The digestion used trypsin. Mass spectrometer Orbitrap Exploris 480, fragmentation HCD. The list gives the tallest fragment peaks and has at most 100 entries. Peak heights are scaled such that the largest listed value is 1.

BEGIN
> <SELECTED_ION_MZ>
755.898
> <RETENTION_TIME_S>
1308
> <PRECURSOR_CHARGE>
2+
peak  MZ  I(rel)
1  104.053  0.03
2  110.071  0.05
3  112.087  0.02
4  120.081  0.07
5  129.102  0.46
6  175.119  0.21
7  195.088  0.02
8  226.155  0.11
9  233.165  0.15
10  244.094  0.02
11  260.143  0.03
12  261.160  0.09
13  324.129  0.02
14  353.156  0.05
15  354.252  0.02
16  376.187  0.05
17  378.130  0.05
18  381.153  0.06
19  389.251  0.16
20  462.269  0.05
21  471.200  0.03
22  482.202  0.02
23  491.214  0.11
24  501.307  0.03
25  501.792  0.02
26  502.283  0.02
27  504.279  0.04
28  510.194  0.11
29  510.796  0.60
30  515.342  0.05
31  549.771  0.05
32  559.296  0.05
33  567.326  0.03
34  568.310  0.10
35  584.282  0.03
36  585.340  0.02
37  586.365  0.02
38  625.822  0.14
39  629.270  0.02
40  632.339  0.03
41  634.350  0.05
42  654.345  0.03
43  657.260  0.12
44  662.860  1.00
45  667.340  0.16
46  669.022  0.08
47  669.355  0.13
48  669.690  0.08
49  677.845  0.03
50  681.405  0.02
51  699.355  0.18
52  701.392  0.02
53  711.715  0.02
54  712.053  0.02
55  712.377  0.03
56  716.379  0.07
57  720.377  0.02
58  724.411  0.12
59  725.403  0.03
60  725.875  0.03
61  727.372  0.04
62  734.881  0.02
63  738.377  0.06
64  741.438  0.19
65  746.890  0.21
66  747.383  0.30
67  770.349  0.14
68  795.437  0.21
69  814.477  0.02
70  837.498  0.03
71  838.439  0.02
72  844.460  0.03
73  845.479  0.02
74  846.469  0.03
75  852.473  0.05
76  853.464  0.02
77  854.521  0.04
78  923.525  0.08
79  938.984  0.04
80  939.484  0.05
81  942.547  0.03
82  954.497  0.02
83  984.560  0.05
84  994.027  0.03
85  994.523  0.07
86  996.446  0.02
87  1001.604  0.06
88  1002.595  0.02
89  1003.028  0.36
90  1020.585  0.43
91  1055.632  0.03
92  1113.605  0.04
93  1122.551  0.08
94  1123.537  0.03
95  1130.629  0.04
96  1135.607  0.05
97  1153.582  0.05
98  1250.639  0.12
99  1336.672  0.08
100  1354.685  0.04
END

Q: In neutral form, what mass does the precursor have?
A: M = (m/z − 1.00728) × 2 = 1509.781 Da.

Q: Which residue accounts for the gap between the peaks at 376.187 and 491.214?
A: The gap comes to 115.027. The residue that fits is aspartate (D), residue mass 115.027.

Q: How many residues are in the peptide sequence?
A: 12 amino acid residues.

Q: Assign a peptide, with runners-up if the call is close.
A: {"LFDDPKKYDLTR": 0.99}

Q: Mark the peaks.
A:
112.087 immonium R-NH3
120.081 immonium F
175.119 y1+
226.155 int(PK)
233.165 a2+
261.160 b2+
354.252 int(PKK)
376.187 b3+
378.130 int(FDD)
389.251 y3+
462.269 y7++
491.214 b4+
501.792 y8-H2O++
502.283 y8-NH3++
504.279 y4+
510.796 y8++
568.310 y9++
625.822 y10++
632.339 int(PKKYD)
667.340 y5+
699.355 y11++
746.890 precursor-H2O++
747.383 precursor-NH3++
795.437 y6+
844.460 b7+
923.525 y7+
1020.585 y8+
1122.551 b9+
1135.607 y9+
1250.639 y10+
1336.672 b11+

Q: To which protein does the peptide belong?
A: DNA-directed RNA polymerase subunit beta (rpoB, B2UQY2), residues 320 to 331.

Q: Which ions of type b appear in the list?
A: b2, b3, b4, b7, b9 and b11.